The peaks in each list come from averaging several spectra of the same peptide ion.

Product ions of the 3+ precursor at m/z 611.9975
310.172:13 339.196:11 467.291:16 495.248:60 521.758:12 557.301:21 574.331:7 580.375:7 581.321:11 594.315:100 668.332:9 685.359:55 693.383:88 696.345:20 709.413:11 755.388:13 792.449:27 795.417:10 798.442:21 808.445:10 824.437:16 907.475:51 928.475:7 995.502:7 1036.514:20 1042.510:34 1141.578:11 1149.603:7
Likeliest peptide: SMKPLQLEDVVVGQYK
Confidence in the match: 99%
Could also be: none close
Modifications: none
Calculated monoisotopic mass: 1832.9706 Da
Bond coverage: 10 of 15
Annotated peaks: y2 +YK (310.172) | y4 +GQ (495.248) | y5 +V (594.315) | y6 +V (693.383) | y7 +V (792.449) | y8 +D (907.475) | y9 +E (1036.514) | y10 +L (1149.603) | y14²⁺ (808.445) | b5 (557.301) | b6 +Q (685.359) | b7 +L (798.442) | b9 +ED (1042.510) | b9²⁺ (521.758) | b10 +V (1141.578) | b6-NH3 (668.332) | internal PLQ (339.196) | internal KPLQ (467.291) | internal PLQLE (581.321) | internal PLQLED (696.345)

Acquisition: Organism(s): Zea mays. The peptide ions were fragmented by CID.